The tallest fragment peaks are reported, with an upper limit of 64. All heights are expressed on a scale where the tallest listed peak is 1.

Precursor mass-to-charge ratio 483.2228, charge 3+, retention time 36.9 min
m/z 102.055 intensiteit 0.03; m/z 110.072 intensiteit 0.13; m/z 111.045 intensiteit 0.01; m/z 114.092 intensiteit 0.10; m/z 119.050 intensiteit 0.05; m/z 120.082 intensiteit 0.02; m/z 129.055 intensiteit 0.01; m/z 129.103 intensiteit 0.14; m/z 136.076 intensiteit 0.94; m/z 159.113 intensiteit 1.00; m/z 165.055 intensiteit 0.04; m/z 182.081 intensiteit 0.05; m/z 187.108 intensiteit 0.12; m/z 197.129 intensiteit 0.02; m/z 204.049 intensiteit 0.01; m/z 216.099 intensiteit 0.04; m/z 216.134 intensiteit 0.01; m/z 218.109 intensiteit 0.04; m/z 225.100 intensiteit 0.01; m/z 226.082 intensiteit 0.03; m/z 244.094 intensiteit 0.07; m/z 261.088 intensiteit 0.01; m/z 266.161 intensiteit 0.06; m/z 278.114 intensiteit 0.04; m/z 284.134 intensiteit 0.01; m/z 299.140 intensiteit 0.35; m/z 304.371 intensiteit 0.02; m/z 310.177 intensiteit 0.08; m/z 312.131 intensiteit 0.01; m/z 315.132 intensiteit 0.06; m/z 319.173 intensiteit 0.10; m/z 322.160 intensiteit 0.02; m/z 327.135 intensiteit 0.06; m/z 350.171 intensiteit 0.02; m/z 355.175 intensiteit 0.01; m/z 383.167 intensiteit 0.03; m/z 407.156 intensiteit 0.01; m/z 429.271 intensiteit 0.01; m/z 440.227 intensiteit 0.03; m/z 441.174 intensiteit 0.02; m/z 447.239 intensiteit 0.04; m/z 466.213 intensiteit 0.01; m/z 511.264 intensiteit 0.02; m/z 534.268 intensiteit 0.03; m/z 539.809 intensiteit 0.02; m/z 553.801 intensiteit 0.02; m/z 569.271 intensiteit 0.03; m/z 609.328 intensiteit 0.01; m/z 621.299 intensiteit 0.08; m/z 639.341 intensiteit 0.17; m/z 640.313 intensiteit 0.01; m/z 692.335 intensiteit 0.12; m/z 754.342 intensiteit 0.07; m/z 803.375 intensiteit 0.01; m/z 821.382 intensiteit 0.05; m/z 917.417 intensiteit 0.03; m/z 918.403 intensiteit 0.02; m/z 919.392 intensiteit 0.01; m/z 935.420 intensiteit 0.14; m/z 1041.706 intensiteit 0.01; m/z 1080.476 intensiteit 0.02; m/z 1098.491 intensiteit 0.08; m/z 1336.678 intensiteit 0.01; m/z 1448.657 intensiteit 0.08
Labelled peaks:
y_1 182.081
y_2 310.177
y_3 447.239
y_4 534.268
y_5 621.299
y_6 692.335
y_7 821.382
y_8 935.420
y_9 1098.491
b_2 187.108
b_3 350.171
y_7-H2O 803.375
y_8-H2O 917.417
y_8-NH3 918.403
y_9-H2O 1080.476
a_2 159.113
int NE-CO 216.099
int SH 225.100
int NE-H2O 226.082
int NE 244.094
int HK 266.161
int YN 278.114
int YY-CO 299.140
int SSH 312.131
int NEA 315.132
int YY 327.135
int ASSH 383.167
int YNE 407.156
int SSHK 440.227
int YYN 441.174
imm(E) 102.055
imm(H) 110.072
imm(Y) 136.076
Peptide call: SVYYNEASSHKY
Estimated confidence: 99%
Modifications: none | Molecular formula: C65H90N16O22 | Error: +3.5 ppm | From protein: Tubulin beta-3 chain (TUBB3, Q13509) | Protein positions: 48-59 | Species: Homo sapiens | Measured neutral mass: 1446.647 Da | Order not fixed by the main ion series: S1-V2

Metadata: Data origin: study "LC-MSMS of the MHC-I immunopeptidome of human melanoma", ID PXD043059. Organism(s): Homo sapiens. Conditions of this sample: extract: MHC class I immunoprecipitated peptides. Digestion protocol: none (no protease). Mass spectrometer used: orbitrap.